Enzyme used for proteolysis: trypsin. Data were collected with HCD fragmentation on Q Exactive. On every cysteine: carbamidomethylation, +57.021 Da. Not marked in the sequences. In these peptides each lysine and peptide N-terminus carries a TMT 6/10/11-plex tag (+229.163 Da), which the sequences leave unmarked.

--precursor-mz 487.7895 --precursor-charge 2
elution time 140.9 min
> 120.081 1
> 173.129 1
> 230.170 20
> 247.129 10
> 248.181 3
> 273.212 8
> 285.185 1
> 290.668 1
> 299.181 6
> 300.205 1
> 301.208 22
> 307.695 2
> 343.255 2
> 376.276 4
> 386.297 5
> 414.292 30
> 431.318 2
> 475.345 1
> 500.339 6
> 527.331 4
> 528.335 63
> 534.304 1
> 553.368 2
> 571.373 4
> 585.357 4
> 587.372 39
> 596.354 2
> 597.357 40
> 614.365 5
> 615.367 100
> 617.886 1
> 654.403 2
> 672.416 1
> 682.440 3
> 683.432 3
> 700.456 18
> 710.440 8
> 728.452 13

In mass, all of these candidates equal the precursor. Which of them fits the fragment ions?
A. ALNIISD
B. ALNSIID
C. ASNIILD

The answer is B. b and y ion matches: 3 for A, 6 for B and 4 for C.

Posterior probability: 95%
Labelled peaks: cleaved tag at 230.170, y2 at 247.129, a1 at 273.212, b1 at 301.208, a2 at 386.297, b2 at 414.292, a3 at 500.339, b3 at 528.335, a4 at 587.372, b4-H2O at 597.357, b4 at 615.367, a5 at 700.456, b5-H2O at 710.440, b5 at 728.452